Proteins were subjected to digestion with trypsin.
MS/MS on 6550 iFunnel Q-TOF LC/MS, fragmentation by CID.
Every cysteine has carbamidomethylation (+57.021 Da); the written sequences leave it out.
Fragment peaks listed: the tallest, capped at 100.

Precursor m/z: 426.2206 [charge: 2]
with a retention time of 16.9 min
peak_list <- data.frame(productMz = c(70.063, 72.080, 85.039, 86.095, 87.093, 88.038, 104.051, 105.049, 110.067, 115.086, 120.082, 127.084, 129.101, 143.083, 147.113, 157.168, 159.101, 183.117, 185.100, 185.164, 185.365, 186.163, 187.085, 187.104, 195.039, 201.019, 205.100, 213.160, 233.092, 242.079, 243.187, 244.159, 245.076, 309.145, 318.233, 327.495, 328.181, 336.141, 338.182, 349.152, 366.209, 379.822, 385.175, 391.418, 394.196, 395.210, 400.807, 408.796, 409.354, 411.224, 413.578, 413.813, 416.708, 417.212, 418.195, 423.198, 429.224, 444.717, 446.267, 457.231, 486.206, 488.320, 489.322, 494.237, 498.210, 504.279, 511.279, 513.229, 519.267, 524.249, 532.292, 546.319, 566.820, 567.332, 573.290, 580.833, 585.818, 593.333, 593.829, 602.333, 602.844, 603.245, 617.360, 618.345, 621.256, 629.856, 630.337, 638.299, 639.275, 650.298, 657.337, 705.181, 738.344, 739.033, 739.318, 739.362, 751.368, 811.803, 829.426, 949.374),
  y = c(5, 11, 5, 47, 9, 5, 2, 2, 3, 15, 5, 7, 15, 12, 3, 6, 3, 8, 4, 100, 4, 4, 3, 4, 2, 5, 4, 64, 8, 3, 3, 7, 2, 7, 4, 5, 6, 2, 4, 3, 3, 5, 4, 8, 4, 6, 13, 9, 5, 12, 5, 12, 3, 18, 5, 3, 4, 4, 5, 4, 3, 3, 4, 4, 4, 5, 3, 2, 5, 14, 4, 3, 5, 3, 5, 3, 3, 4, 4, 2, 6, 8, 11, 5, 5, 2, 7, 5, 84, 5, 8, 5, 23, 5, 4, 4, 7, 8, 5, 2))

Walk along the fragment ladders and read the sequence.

The precursor, m/z 426.2206 with charge state 2+, has neutral mass 850.427 Da.

In the y series, reading runs from the C-terminus and begins at water plus a proton (19.018):
y2 338.182: +319.164 = a gap, perhaps R + Y
y3 395.210: +57.028 = G
y4 524.249: +129.039 = E
y5 639.275: +115.026 = D
y6 738.344: +99.069 = V
Subtract the last y ion from the whole peptide (MH+): 113.09 = L/I

The b ions, taken from the N-terminus, build up from a proton (1.007):
b2 213.160: +212.153 = a gap, perhaps L/I + V
b4 457.231: +244.071 = a gap, perhaps D + E, or M(+15.99) + P
Remainder from the last b ion to MH+ minus water: 376.19 = an open gap

The steps fix LVDEG{319.164}, where a mass stands for residues that they leave open. L = Leu or Ile.

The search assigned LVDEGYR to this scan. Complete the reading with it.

319.164 Da is YR, whose residues add up to 319.164.
Whole peptide: calculated 850.418 Da, measured 850.427.

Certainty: highly likely
What each peak is: a2 (185.164); y5 (639.275); b2 (213.160); Imm-L/I (86.095); y6 (738.344); p-H2O²⁺ (417.212); y4 (524.249); Imm-V (72.080); y3 (395.210); y5-H2O (621.256); b4 (457.231); y2 (338.182); DE internal (245.076)